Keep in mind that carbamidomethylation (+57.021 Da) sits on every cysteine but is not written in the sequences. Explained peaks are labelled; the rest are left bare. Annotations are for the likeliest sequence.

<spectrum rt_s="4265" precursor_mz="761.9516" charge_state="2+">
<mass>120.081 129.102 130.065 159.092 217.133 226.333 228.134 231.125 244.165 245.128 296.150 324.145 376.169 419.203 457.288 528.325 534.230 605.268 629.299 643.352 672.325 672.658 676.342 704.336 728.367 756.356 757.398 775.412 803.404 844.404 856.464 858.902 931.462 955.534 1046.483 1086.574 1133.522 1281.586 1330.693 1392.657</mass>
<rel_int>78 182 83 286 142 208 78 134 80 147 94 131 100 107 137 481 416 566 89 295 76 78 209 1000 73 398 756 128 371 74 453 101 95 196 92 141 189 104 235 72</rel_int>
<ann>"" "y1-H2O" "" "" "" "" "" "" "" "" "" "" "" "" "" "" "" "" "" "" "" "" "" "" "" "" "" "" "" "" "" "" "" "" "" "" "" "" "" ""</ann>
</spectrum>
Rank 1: AGLRPADVILAIGEK
Est. probability: 0.60
Neutral mass: 1521.889 Da

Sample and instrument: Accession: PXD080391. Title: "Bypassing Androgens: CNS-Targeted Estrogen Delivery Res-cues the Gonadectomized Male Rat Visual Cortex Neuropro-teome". In terms of species, the sample is from Rattus norvegicus. Conditions of this sample: strain: Brown Norway; material: visual cortex. The sample was digested using trypsin. Data acquired on Orbitrap Exploris 480.